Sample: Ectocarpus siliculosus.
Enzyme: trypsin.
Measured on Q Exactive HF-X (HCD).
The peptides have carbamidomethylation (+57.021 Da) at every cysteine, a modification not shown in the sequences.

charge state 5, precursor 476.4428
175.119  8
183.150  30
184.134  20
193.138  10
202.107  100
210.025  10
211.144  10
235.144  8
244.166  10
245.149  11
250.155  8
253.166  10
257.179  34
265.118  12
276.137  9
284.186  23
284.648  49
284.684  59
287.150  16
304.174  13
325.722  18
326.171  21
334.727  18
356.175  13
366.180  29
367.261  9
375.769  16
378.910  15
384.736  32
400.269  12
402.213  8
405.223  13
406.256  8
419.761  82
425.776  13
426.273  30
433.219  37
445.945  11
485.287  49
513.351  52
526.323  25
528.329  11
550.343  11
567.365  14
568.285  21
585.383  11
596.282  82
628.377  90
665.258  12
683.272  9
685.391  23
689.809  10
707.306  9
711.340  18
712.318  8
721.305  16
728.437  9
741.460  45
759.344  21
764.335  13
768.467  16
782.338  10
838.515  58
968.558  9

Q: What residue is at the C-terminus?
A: K = lysine.

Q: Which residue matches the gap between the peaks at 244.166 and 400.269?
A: The spacing of 156.103 matches arginine (R), whose residue mass is 156.101.

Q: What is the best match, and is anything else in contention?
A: FREYYEDM[Oxidation]KYVPLDLRPK
Chance of being right: 99%

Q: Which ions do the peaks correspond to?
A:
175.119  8 [?]
183.150  30 [?]
184.134  20 [?]
193.138  10 [?]
202.107  100 [?]
210.025  10 [?]
211.144  10 [?]
235.144  8 [?]
244.166  10 [y2]
245.149  11 [?]
250.155  8 [?]
253.166  10 [?]
257.179  34 [y4 2+]
265.118  12 [?]
276.137  9 [?]
284.186  23 [?]
284.648  49 [?]
284.684  59 [?]
287.150  16 [b2-NH3]
304.174  13 [b2]
325.722  18 [?]
326.171  21 [int. PLD]
334.727  18 [?]
356.175  13 [?]
366.180  29 [?]
367.261  9 [?]
375.769  16 [?]
378.910  15 [?]
384.736  32 [?]
400.269  12 [y3]
402.213  8 [?]
405.223  13 [a3]
406.256  8 [?]
419.761  82 [y7 2+]
425.776  13 [?]
426.273  30 [?]
433.219  37 [b3]
445.945  11 [?]
485.287  49 [?]
513.351  52 [y4]
526.323  25 [?]
528.329  11 [?]
550.343  11 [?]
567.365  14 [?]
568.285  21 [a4]
585.383  11 [?]
596.282  82 [b4]
628.377  90 [y5]
665.258  12 [?]
683.272  9 [?]
685.391  23 [?]
689.809  10 [?]
707.306  9 [?]
711.340  18 [?]
712.318  8 [?]
721.305  16 [b10 2+]
728.437  9 [?]
741.460  45 [y6]
759.344  21 [b5]
764.335  13 [?]
768.467  16 [?]
782.338  10 [?]
838.515  58 [y7]
968.558  9 [?]